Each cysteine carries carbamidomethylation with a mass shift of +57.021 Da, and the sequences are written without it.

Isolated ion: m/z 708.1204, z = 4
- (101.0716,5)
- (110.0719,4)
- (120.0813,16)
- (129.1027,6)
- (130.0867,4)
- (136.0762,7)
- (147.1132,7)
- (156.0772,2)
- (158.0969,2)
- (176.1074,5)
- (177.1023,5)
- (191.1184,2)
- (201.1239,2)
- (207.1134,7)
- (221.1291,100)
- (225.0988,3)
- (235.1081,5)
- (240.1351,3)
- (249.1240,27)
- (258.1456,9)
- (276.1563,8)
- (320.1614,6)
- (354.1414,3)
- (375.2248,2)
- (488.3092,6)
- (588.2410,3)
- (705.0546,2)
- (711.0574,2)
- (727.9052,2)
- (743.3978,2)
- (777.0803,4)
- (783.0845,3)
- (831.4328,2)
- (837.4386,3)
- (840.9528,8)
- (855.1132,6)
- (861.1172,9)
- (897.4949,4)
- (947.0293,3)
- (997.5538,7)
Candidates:
  TFAYTN(+0.98)HTVLPEALERWPVDLVEK	95%
Mods: deamidation on N6
Error: +4.9 ppm
Precursor neutral mass: 2828.452 Da
Order not shown by the fragments: T1-F2, T5-N6, P11-E12, A13-D20
Assignments:
Imm-H 110.0719
Imm-F 120.0813
y1-18 129.1027
y1-17 130.0867
Imm-Y 136.0762
y1 147.1132
int TV 201.1239
int AY-28 207.1134
a2 221.1291
int AY 235.1081
b2 249.1240
y2-18 258.1456
y2 276.1563
b3 320.1614
int TN(+0.98)H 354.1414
y3 375.2248
y4 488.3092
y18^3 711.0574
y12^2 727.9052
y20^3 783.0845
y21^3 837.4386
y14^2 840.9528
y22^3 861.1172
y15^2 897.4949
y16^2 947.0293
y17^2 997.5538

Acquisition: The sample analysed here came from Homo sapiens. Sample conditions: method: Q Exactive, LC-MS/MS. Digestion was done with trypsin. The spectra were recorded with HCD fragmentation.